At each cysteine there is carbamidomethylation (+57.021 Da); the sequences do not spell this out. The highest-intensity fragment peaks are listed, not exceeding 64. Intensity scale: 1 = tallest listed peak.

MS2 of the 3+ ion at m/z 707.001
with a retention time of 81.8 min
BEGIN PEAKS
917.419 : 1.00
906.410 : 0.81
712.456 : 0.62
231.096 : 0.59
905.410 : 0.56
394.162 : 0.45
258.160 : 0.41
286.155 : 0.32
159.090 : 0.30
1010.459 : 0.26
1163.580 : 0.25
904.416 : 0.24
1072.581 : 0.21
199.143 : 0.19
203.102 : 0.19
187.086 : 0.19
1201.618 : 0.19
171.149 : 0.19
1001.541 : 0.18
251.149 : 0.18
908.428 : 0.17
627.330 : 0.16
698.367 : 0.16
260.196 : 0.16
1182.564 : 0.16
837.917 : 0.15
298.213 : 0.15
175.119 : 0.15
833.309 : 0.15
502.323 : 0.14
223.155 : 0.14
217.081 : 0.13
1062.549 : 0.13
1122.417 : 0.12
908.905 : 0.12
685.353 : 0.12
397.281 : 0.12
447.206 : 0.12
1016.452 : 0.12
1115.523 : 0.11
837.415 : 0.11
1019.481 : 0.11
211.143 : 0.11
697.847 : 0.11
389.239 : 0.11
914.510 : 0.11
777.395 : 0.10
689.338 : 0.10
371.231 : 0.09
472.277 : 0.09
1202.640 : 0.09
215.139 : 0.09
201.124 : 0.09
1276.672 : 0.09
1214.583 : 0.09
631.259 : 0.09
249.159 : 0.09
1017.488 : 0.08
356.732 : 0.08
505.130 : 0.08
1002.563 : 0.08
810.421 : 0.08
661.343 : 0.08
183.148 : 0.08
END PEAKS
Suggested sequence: VWCDNDKEASSDPLLELK [near certain]
Intensity explained: 39%; Backbone bonds with an ion: 11 of 17; Precursor neutral mass: 2117.981 Da
Peak labels:
mz,ion
159.090,imm. W
258.160,a2
260.196,y2
286.155,b2
356.732,y6^2
371.231,y3-18
389.239,y3
502.323,y4
505.130,int CDND
712.456,y6
837.415,y15^2
837.917,y15^2+i
908.428,y16-18^2
908.905,y16-17^2
914.510,y8
917.419,y16^2
1001.541,y9
1010.459,y17^2
1072.581,y10
1201.618,y11

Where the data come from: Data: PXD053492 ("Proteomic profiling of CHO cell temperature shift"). Source organism: Cricetulus griseus. Proteins were subjected to digestion with trypsin. Acquired on Orbitrap Eclipse with HCD.